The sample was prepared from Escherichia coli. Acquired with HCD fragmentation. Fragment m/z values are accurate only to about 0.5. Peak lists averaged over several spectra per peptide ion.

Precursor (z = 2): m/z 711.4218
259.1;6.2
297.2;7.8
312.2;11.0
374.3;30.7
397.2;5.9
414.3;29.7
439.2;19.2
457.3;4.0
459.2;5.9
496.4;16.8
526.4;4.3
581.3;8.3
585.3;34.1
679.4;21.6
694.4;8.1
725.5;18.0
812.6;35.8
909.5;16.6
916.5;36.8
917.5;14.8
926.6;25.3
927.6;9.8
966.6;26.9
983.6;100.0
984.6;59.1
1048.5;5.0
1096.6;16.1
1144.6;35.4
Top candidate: Q(-17.03)TLLGNSLVVVAPK
Match confidence: 99%
Competing matches: none close
Molecular formula: C65H112N16O19 | Share of listed intensity explained: 67% | Bonds covered: 7 of 13 | Protein's organism: Escherichia coli | Order not fixed by the main ion series: Q1-L3, L8-V9, V11-K14
Matched peaks:
y10	983.6
y10 13C	984.6
y8	812.6
y4	414.3
y10-NH3	966.6
y9	926.6
b7-H2O	679.4
b4	439.2
y7	725.5
b5	496.4
b9	909.5
y11	1096.6
y9 13C	927.6
y3-H2O	297.2
y4-NH3	397.2